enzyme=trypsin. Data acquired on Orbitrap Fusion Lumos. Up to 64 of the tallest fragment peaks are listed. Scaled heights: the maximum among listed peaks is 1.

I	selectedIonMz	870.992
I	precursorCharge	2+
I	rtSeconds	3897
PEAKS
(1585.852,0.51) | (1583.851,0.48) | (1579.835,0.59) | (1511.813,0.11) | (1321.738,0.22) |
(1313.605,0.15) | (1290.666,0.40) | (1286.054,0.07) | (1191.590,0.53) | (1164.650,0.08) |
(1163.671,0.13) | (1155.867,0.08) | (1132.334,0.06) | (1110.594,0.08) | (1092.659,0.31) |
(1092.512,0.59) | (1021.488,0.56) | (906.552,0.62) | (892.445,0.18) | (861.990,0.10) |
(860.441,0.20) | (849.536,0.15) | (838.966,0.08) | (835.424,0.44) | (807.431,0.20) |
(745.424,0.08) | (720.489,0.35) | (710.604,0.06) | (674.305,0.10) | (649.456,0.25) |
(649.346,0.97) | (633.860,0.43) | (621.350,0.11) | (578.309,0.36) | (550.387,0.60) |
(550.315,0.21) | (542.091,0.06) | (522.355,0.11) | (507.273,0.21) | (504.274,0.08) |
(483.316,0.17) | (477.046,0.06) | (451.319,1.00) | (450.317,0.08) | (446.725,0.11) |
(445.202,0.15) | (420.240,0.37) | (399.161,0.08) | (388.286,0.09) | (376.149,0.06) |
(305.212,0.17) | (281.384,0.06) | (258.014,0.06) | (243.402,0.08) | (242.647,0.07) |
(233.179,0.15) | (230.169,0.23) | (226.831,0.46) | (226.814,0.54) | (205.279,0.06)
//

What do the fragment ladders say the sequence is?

For the precursor at m/z 870.992 in charge state 2+, the neutral mass is 1739.969 Da.

From a start of water plus a proton (19.018), the y ions read from the C-terminal end:
y1 451.319: +432.301 = K(+304.21)
y2 550.387: +99.068 = V
y3 649.456: +99.069 = V
y4 720.489: +71.033 = A
y5 849.536: +129.047 = E
y6 906.552: +57.016 = G
y8 1163.671: +257.119 = a gap (could be A + W, or E + Q, in either order)
y10 1321.738: +158.067 = a gap (could be A + S, or G + T, in either order)
MH+ - last y ion: 419.24 = D with the terminal +304.21

b ladder (N-terminus first), start = proton (1.007):
b1 420.240: +419.233 = D with the terminal +304.21
b2 507.273: +87.033 = S
b3 578.309: +71.036 = A
b4 649.346: +71.037 = A
b5 835.424: +186.078 = W
b6 892.445: +57.021 = G
b7 1021.488: +129.043 = E
b9 1191.590: +170.102 = a gap (could be A + V, or G + L/I, in either order)
b10 1290.666: +99.076 = V
Taking water and the last b ion from MH+ leaves 432.30 = K(+304.21)

(tmtpro)-DSAAWGEAVVK(tmtpro), calculated mass 1739.970 Da, is the peptide that was matched.

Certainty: 0.99
Fragment annotation: y1 at 451.32; y2 at 550.39; y3 at 649.46; y4 at 720.49; y5 at 849.54; y6 at 906.55; y8 at 1163.67; y10 at 1321.74; b1 at 420.24; b2 at 507.27; b3 at 578.31; b4 at 649.35; b5 at 835.42; b6 at 892.45; b7 at 1021.49; b9 at 1191.59; b10 at 1290.67; a3 at 550.32; a4 at 621.35; a5 at 807.43; precursor-H2O²⁺ at 861.99; cleaved tag at 305.21